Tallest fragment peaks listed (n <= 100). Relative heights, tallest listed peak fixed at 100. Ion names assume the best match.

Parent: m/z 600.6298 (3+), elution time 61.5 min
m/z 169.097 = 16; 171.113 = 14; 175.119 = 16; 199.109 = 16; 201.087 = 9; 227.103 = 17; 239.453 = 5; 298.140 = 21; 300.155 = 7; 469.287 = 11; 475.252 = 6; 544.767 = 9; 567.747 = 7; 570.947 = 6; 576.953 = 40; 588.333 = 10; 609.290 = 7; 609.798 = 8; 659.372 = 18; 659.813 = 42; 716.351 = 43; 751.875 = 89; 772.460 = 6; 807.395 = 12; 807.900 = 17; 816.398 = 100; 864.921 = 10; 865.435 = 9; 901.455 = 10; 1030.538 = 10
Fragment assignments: 175.12 y1+ | 544.77 y8++ | 609.29 y9++ | 659.81 y10++ | 716.35 y11++ | 751.88 y12++ | 816.40 y13++ | 864.92 y14++ | 576.95 y14+++ | 169.10 b2+ | 298.14 b3+ | 807.40 y13-H2O++ | 199.11 internal PE-CO | 201.09 internal EA | 227.10 internal PE | 807.90 y13-H2O++ isotope
Hits:
#1 APEALTEEEQEELRR, probability 99%
Modifications: none | Calculated monoisotopic mass: 1798.8697 Da | Explained intensity: 78% | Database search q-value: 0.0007 | Source protein: Tumor protein D52 (Tpd52, Q62393) | Residues: 66-80 | Neutral mass: 1798.868 Da | Order not fixed by the main ion series: E8-R14

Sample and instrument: The sample is from Mus musculus. Digestion of the proteins employed trypsin. The peptide ions were fragmented by HCD; the mass spectrometer was Orbitrap Exploris 480.